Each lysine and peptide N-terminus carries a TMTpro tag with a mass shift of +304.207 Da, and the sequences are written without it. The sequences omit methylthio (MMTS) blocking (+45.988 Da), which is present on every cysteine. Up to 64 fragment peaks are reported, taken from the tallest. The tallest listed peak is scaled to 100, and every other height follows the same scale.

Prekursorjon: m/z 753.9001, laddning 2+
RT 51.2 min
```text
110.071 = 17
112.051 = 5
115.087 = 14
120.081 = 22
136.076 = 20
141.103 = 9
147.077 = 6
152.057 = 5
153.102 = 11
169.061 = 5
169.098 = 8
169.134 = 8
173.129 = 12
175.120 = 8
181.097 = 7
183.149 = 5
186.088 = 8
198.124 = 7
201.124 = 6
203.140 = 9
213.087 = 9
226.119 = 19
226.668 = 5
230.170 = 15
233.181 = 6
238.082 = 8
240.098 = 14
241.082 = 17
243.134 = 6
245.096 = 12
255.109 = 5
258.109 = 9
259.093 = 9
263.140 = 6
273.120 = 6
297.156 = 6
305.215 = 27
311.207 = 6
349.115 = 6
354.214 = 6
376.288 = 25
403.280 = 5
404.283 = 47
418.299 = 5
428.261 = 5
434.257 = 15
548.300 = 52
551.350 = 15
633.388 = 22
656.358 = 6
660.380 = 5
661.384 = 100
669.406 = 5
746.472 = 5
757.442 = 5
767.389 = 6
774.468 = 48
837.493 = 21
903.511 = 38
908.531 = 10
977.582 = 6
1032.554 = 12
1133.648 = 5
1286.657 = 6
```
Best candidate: ENLLEEQGSIA
Chance of being right: 99%
Runners-up: none in contention
Mods: only the fixed ones; Precursor mass error: -2.7 ppm; Intensity explained: 41%; Observed mass: 1505.786 Da; Stretches of unproven order: Q7-S9, I10-A11
Annotation: 203.140 = y2, 255.109 = QGS-H2O internal, 273.120 = QGS internal, 305.215 = cleaved tag, 434.257 = b1, 548.300 = b2, 633.388 = a3, 661.384 = b3, 746.472 = a4, 757.442 = b4-NH3, 774.468 = b4, 903.511 = b5, 1032.554 = b6, 1286.657 = b9-H2O

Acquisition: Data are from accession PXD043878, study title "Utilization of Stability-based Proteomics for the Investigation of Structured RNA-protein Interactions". Species: Homo sapiens. Conditions of this sample: strain: LNCaP; material: nuclear lysate. Proteolysis was carried out with trypsin. The fragmentation method was HCD, and the measurements were made on Orbitrap Exploris 480.